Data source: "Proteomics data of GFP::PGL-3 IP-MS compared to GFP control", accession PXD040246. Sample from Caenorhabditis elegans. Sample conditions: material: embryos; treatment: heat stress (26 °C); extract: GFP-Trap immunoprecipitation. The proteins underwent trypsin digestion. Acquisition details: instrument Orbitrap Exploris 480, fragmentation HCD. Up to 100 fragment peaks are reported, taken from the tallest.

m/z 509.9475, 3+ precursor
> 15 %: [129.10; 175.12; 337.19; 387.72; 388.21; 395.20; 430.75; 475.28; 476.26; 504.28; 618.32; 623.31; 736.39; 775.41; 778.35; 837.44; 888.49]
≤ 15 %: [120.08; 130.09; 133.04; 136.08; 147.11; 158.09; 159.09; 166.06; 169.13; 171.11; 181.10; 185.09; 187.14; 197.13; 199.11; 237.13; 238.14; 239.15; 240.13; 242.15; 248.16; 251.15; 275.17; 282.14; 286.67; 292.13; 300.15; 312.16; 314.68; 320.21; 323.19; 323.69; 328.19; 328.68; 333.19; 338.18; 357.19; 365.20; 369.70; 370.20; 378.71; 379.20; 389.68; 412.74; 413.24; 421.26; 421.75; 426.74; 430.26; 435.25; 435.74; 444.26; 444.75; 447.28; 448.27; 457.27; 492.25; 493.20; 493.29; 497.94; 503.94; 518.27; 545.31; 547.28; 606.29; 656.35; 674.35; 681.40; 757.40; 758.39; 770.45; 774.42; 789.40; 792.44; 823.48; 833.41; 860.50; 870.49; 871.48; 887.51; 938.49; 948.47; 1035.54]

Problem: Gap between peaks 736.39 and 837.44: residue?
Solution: The separation is 101.05, consistent with threonine (T) at residue mass 101.05.

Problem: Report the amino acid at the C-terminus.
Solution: Arginine, symbol R.

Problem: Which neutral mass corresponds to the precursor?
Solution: Take the m/z, subtract 1.00728, multiply what remains by 3, and you get 1526.821 Da.

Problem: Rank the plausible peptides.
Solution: QKVHPTTIIN(+0.98)GYR
Estimated confidence: 99%

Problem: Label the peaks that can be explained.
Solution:
y1+ +R	175.12
y2+ +Y	338.18
y3+ +G	395.20
y5+ +IN(+0.98)	623.31
y5++	312.16
y6+ +I	736.39
y7+ +T	837.44
y8+ +T	938.49
y9+ +P	1035.54
y9++	518.27
b4+	493.29
b7+ +PTT	792.44
y1-NH3+	158.09
y4-NH3+	493.20
y5-NH3+	606.29
b2-H2O+	239.15
b2-NH3+	240.13
b2-H2O++	120.08
b4-H2O+	475.28
b4-NH3+	476.26
b4-H2O++	238.14
b5-H2O++	286.67
b6-NH3+	674.35
b6-H2O++	337.19
b7-H2O+	774.42
b7-NH3+	775.41
b7-H2O++	387.72
b8-H2O+	887.51
b8-NH3+	888.49
b8-H2O++	444.26
b8-NH3++	444.75
prec-H2O+++	503.94
PT-CO internal	171.11
PT-H2O internal	181.10
PT internal	199.11
VH internal	237.13
PTT-H2O internal	282.14
PTT internal	300.15
PTTI internal	413.24
immonium Y	136.08

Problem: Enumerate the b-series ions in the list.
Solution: b4 and b7.

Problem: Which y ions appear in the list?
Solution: y1, y2, y3, y5, y6, y7, y8 and y9.

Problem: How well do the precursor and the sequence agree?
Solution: The error is +0.1 ppm relative to the theoretical m/z of 509.9475.

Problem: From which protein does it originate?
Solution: T-complex protein 1 subunit alpha (cct-1, P41988), residues 114 to 126.